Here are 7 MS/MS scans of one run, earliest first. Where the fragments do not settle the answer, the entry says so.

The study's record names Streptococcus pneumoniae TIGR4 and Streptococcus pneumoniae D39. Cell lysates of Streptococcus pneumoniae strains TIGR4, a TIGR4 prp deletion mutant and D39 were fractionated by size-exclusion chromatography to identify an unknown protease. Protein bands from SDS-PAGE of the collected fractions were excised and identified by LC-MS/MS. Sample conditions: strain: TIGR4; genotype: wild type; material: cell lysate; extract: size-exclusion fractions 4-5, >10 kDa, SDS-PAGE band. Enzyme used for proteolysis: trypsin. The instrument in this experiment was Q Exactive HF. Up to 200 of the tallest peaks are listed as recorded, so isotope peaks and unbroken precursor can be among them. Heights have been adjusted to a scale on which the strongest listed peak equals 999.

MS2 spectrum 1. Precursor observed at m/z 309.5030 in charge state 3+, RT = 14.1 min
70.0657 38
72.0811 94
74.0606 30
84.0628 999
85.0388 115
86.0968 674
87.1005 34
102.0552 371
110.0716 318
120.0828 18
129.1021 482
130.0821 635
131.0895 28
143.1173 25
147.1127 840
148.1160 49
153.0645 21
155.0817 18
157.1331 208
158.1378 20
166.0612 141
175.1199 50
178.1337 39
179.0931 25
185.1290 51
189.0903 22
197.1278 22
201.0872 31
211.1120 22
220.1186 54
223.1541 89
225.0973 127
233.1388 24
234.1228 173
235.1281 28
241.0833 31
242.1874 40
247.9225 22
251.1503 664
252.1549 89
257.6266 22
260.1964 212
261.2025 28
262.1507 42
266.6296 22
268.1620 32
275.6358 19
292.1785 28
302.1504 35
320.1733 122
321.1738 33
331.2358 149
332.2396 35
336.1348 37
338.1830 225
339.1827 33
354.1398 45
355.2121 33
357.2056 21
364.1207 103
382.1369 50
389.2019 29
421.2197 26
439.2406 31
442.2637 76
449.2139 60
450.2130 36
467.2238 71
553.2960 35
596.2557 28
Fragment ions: 147.1127 is y1; 86.0968 is L/I immonium; 251.1503 is b2; 129.1021 is y1-H2O; 102.0552 is E immonium; 110.0716 is H immonium; 338.1830 is b3; 260.1964 is y2; 157.1331 is internal-AI-CO; 331.2358 is y3; 225.0973 is internal-HS; 320.1733 is b3-H2O; 223.1541 is a2; 252.1549 is b2 13C; 442.2637 is y4-H2O; 467.2238 is b4; 449.2139 is b4-H2O; 185.1290 is internal-AI; 148.1160 is y1 13C; 354.1398 is internal-HSE; 242.1874 is y2-H2O; 450.2130 is b4-H2O 13C; 332.2396 is y3 13C; 87.1005 is L/I immonium 13C; 321.1738 is b3-H2O 13C; 339.1827 is b3 13C; 201.0872 is internal-EA; 74.0606 is y1^2+; 261.2025 is y2 13C; 233.1388 is b2-H2O; 158.1378 is internal-AI-CO 13C
Possible identities:
  LHSEEAIK - 99%
PTMs: none | Elemental formula: C40H67N11O14 | Monoisotopic mass: 925.4869 Da | Organism: Streptococcus pneumoniae | Precursor neutral mass: 925.487 Da | Order taken from the database: L1-H2

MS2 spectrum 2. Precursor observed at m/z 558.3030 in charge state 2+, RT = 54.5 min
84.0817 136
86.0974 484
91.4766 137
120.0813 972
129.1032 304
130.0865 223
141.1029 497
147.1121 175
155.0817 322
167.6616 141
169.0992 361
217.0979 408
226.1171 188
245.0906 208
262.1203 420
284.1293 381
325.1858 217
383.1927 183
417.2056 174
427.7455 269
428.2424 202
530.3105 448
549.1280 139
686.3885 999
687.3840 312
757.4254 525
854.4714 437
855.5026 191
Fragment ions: 686.3885 is y6; 120.0813 is F immonium; 757.4254 is y7; 86.0974 is L/I immonium; 530.3105 is y4; 854.4714 is y8; 262.1203 is b2; 427.7455 is y8^2+; 325.1858 is internal-PAGV; 245.0906 is b2-NH3; 226.1171 is internal-PAG
Possible identities:
  FNPAGVIQNR - 90%
PTMs: none | Elemental formula: C49H78N16O14 | Monoisotopic mass: 1114.5883 Da | Organism: Streptococcus pneumoniae | Precursor neutral mass: 1114.591 Da | Order taken from the database: F1-N2, G5-V6, I7-R10

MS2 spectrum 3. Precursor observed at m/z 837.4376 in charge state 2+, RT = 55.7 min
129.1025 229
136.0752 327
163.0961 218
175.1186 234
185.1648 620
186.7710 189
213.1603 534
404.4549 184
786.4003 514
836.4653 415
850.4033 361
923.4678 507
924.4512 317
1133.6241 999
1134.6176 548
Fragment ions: 185.1648 is a2; 213.1603 is b2; 923.4678 is y9-CH4SO; 850.4033 is y8; 136.0752 is Y immonium; 175.1186 is y1
Possible identities:
  IVYTPLHGTGEM[Oxidation]LAR - 60%
Precursor neutral mass: 1672.861 Da

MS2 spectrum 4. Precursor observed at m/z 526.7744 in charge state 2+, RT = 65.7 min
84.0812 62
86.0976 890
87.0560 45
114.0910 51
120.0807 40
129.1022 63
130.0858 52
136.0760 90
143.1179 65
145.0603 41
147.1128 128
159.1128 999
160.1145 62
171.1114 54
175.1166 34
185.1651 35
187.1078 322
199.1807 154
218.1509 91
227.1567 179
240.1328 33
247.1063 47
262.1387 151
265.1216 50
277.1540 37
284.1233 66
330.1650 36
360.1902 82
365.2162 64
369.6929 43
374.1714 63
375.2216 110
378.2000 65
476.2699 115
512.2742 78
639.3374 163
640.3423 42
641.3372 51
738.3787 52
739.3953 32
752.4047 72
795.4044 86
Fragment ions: 86.0976 is L/I immonium; 147.1128 is y1; 218.1509 is y2; 795.4044 is y7; 284.1233 is internal-GPE; 365.2162 is y3; 129.1022 is y1-H2O; 374.1714 is internal-PEF; 84.0812 is K-NH3 immonium; 130.0858 is y1-NH3; 738.3787 is y6; 641.3372 is y5; 369.6929 is y6^2+; 145.0603 is b2; 120.0807 is F immonium; 240.1328 is b3-H2O
Possible identities:
  SGLGPEFFAK - 99%
PTMs: none | Elemental formula: C50H73N11O14 | Monoisotopic mass: 1051.5338 Da | Organism: Streptococcus pneumoniae | Precursor neutral mass: 1051.534 Da | Order taken from the database: S1-G2, E6-F7

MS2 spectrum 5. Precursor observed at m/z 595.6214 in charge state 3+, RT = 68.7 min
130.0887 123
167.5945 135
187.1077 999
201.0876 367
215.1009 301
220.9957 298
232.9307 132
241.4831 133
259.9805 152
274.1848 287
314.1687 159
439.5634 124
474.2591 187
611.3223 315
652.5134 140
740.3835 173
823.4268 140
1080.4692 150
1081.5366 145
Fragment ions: 187.1077 is a2; 201.0876 is internal-AE; 611.3223 is y5; 215.1009 is b2; 274.1848 is y2; 474.2591 is y4; 314.1687 is internal-AEI
Possible identities:
  DVAEILEQM[Oxidation]EHAEVR - 90%
PTMs: oxidation on M9 | Elemental formula: C74H121N21O28S | Monoisotopic mass: 1783.8411 Da | Organism: Streptococcus pneumoniae | Precursor neutral mass: 1783.842 Da | Order taken from the database: D1-V2, A3-E10, A12-E13, V14-R15

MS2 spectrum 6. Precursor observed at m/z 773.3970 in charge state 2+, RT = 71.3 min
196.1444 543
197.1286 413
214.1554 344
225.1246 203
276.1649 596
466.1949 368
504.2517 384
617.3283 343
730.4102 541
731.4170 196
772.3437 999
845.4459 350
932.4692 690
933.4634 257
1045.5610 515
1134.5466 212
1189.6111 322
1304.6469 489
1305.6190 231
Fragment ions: 932.4692 is y8; 276.1649 is y2; 730.4102 is y6; 1045.5610 is y9; 1304.6469 is y12; 504.2517 is y4; 845.4459 is y7; 214.1554 is a2; 617.3283 is y5; 1189.6111 is y11; 225.1246 is b2-NH3; 731.4170 is y6 13C
Possible identities:
  QLDGSLSDLINNTR - 99%
PTMs: none | Elemental formula: C63H108N20O25 | Monoisotopic mass: 1544.7794 Da | Organism: Streptococcus pneumoniae | Precursor neutral mass: 1544.779 Da | Order taken from the database: Q1-L2, G4-S5, T13-R14

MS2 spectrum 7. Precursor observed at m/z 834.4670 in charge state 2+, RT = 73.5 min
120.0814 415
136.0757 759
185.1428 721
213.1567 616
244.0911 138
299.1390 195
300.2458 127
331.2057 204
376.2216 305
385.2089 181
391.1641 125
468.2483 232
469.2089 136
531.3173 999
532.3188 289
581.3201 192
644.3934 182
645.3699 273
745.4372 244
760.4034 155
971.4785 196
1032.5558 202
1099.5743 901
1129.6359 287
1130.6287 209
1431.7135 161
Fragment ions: 531.3173 is y5; 136.0757 is Y immonium; 213.1567 is b2; 376.2216 is b3; 532.3188 is y5 13C; 1129.6359 is y11; 745.4372 is y7; 644.3934 is y6
Possible identities:
  IVYYPSSITIPSSIK - 90%
PTMs: none | Elemental formula: C79H126N16O23 | Monoisotopic mass: 1666.9182 Da | Organism: Streptococcus pneumoniae | Precursor neutral mass: 1666.919 Da | Order taken from the database: I1-V2, P5-I8, P11-K15